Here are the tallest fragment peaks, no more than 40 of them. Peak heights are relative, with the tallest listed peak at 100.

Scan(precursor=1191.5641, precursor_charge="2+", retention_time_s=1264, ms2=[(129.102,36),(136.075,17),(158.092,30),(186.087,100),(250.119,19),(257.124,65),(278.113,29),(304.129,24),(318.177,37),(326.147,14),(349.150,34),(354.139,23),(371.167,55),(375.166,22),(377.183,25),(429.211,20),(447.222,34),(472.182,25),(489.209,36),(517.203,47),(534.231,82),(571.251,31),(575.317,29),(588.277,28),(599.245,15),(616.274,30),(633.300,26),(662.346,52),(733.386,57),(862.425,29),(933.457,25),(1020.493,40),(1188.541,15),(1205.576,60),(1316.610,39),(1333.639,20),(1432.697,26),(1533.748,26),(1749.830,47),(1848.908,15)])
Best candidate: NAANYVSETVQGQSAEASKEGNK
Estimated probability: 0.99
Modifications: none | Precursor mass error: +1.7 ppm | Intensity explained: 86% | Cleavages seen: 17 of 22 | Stretches of unproven order: N1-A2, S7-E8, G12-Q13, G21-K23
Ions assigned: 318.18 [y3] | 447.22 [y4] | 575.32 [y5] | 662.35 [y6] | 733.39 [y7] | 862.43 [y8] | 933.46 [y9] | 1020.49 [y10] | 1205.58 [y12] | 1333.64 [y13] | 1432.70 [y14] | 1533.75 [y15] | 1749.83 [y17] | 1848.91 [y18] | 186.09 [b2] | 257.12 [b3] | 371.17 [b4] | 534.23 [b5] | 633.30 [b6] | 129.10 [y1-18] | 429.21 [y4-18] | 1188.54 [y12-17] | 1316.61 [y13-17] | 354.14 [b4-17] | 517.20 [b5-17] | 616.27 [b6-17] | 158.09 [a2] | 250.12 [NY-28 internal] | 278.11 [NY internal] | 349.15 [ANY internal] | 377.18 [NYV internal] | 136.08 [imm. Y]

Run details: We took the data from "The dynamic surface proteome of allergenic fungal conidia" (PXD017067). Recorded for this sample: organism: Alternaria alternata; material: resting conidia. The protein sample was treated with trypsin for digestion. Mass spectrometer: Q Exactive.